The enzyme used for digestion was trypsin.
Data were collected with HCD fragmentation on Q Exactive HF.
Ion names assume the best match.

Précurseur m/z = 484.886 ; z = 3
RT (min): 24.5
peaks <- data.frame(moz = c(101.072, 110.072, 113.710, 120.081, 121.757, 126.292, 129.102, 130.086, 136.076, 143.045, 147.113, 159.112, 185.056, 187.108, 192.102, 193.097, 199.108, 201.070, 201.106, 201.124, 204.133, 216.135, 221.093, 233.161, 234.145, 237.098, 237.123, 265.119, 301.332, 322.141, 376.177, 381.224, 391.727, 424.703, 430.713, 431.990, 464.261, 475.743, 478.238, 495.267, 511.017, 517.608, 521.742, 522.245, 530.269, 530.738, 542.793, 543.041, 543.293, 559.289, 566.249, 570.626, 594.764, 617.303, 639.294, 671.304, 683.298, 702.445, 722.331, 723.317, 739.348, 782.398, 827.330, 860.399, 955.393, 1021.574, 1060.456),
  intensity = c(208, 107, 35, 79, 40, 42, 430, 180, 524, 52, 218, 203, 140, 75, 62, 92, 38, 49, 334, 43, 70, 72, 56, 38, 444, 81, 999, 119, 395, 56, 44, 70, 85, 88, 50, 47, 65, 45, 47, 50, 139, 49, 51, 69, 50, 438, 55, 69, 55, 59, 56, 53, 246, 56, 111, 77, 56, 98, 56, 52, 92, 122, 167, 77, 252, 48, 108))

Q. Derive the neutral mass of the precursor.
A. 1451.636 Da, the result of (m/z minus 1.00728) times 3.

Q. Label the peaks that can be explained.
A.
m/z 147.113: y1 +K
m/z 234.145: y2 +S
m/z 860.399: y7
m/z 430.713: y7^2+
m/z 1060.456: y9 +PC
m/z 530.738: y9^2+
m/z 566.249: y10^2+ +A
m/z 594.764: y11^2+ +G
m/z 265.119: b2 +TY
m/z 322.141: b3 +G
m/z 129.102: y1-H2O
m/z 130.086: y1-NH3
m/z 216.135: y2-H2O
m/z 521.742: y9-H2O^2+
m/z 237.123: a2
m/z 193.097: int YG-CO
m/z 201.070: int PC
m/z 221.093: int YG
m/z 136.076: imm. Y

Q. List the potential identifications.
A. TYGAPCPREEDSK
Conf.: 0.99
Alternative assignments: none found

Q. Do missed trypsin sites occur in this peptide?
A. Total missed: 1 (after R8).